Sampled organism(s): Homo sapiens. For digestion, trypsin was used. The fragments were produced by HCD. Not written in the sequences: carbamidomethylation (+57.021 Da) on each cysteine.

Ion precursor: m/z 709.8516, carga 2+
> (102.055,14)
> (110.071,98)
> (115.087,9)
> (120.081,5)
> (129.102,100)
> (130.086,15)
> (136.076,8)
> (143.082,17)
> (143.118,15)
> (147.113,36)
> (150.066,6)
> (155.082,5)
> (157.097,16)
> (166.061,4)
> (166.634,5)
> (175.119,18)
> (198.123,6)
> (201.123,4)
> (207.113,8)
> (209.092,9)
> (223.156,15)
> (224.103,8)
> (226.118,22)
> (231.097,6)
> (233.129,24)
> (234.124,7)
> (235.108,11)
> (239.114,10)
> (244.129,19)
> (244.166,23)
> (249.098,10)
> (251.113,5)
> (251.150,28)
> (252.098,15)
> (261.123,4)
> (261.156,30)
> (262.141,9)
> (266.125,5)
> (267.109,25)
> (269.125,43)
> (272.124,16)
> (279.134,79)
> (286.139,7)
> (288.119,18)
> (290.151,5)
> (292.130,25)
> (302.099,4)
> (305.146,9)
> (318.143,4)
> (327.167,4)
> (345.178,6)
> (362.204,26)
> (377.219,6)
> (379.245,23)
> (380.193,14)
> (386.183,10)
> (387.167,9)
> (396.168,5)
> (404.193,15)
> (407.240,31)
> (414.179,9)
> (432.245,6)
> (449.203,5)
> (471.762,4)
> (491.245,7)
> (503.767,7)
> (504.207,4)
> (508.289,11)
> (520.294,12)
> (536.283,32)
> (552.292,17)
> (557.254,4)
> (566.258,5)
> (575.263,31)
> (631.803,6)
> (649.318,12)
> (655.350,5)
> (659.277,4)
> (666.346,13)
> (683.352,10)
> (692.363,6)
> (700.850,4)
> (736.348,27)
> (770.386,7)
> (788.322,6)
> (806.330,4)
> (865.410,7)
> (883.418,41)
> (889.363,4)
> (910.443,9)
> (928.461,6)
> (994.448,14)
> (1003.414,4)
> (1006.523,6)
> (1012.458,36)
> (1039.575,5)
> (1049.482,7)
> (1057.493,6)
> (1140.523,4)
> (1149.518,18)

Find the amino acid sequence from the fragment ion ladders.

The precursor appears at m/z 709.8516 with charge 2+; its neutral mass is 1417.689 Da.

The y ions, taken from the C-terminus, build up from water plus a proton (19.018):
y1 147.113: +128.095 = K
y2 261.156: +114.043 = N
y3 362.204: +101.048 = T
y4 491.245: +129.041 = E
y6 649.318: +158.073 = possibly A + S, or G + T (order not shown)
y7 736.348: +87.030 = S
y8 883.418: +147.070 = F
y9 1012.458: +129.040 = perhaps E
y10 1149.518: +137.060 = H
Intact peptide (MH+) less the final y ion: 269.18 = possibly L/I + R (order not shown)

In the b series, reading runs from the N-terminus and begins at a proton (1.007):
b? 157.097: +156.090 = possibly R, or G + V (order not shown)
b? 407.240: +250.143 = possibly H + L/I (order not shown)
b? 536.283: +129.043 = perhaps E
b? 683.352: +147.069 = F
b? 770.386: +87.034 = S
b? 928.461: +158.075 = possibly A + S, or G + T (order not shown)
b? 1057.493: +129.032 = E
Subtract the last b ion from the whole peptide (MH+, less water): 343.19 = a stretch that the mass alone does not identify

From b 157.097, y 1149.518 and the neutral mass: 113.09 = L/I

What the steps support is <156.090>LH<129.043>FS<158.075>ETNK; they leave the rest open. I and L are not distinguished.

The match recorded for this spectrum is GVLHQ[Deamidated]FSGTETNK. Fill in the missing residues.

156.090 Da is GV, whose residues add up to 156.090.
129.043 Da is Q[Deamidated], whose residues add up to 129.043.
158.075 Da is GT, whose residues add up to 158.069.
The peptide's calculated mass is 1417.684 Da.

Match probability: 99%
Interpreted peaks:
| m/z | ion |
|---|---|
| 147.113 | y1 |
| 261.156 | y2 |
| 362.204 | y3 |
| 491.245 | y4 |
| 649.318 | y6 |
| 736.348 | y7 |
| 883.418 | y8 |
| 1012.458 | y9 |
| 1149.518 | y10 |
| 575.263 | y10^2 |
| 631.803 | y11^2 |
| 157.097 | b2 |
| 407.240 | b4 |
| 536.283 | b5 |
| 683.352 | b6 |
| 770.386 | b7 |
| 928.461 | b9 |
| 1057.493 | b10 |
| 130.086 | y1-NH3 |
| 244.129 | y2-NH3 |
| 345.178 | y3-NH3 |
| 865.410 | y8-H2O |
| 994.448 | y9-H2O |
| 566.258 | y10-H2O^2 |
| 910.443 | b9-H2O |
| 1140.523 | b11-H2O |
| 129.102 | a2 |
| 379.245 | a4 |
| 508.289 | a5 |
| 700.850 | prec-H2O^2 |
| 207.113 | int(FS-CO) |
| 223.156 | int(LH-CO) |
| 231.097 | int(TE) |
| 235.108 | int(FS) |
| 239.114 | int(HQ[Deamidated]-CO) |
| 251.150 | int(LH) |
| 267.109 | int(HQ[Deamidated]) |
| 288.119 | int(GTE) |
| 292.130 | int(FSG) |
| 380.193 | int(LHQ[Deamidated]) |
| 414.179 | int(HQ[Deamidated]F) |
| 102.055 | imm. E |
| 110.071 | imm. H |
| 120.081 | imm. F |